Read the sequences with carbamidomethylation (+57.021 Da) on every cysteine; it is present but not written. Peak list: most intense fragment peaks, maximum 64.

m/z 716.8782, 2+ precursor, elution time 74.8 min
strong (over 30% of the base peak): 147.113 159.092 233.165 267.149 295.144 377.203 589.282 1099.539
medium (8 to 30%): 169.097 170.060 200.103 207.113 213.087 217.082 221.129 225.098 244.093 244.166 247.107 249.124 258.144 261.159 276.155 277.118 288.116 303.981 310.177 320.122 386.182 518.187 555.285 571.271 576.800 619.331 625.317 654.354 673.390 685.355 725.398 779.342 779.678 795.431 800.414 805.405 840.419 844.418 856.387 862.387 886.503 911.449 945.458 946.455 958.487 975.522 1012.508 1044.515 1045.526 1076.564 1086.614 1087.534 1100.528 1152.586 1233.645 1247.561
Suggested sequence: AQM(+15.99)SLNVLNDLAK
Est. probability: 90%
Formula: C60H105N17O21S
Theoretical neutral mass: 1431.7392 Da
Explained intensity: 11%
Backbone bonds with an ion: 5 of 12
Precursor neutral mass: 1431.742 Da
Order not fixed by the main ion series: A1-Q2, S4-L5, N6-V7, L8-A12
Annotated peaks: 147.113 = y1 | 886.503 = y8 | 200.103 = b2 | 673.390 = y6 | 1086.614 = y10 | 1233.645 = y11
Another precursor seems to contribute: WCEYGLTFTEK, 2+, precursor 717.32. Ions: 276.155 = y2 | 377.203 = y3 | 625.317 = y5 | 795.431 = y7 | 958.487 = y8 | 1087.534 = y9 | 1247.561 = y10

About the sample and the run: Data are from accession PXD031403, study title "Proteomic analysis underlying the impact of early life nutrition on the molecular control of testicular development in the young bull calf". Sample source (organism): Bos taurus. Conditions of this sample: material: testes parenchyma. Digestion enzyme: trypsin. For these measurements the instrument was Q Exactive and fragmentation was done by HCD.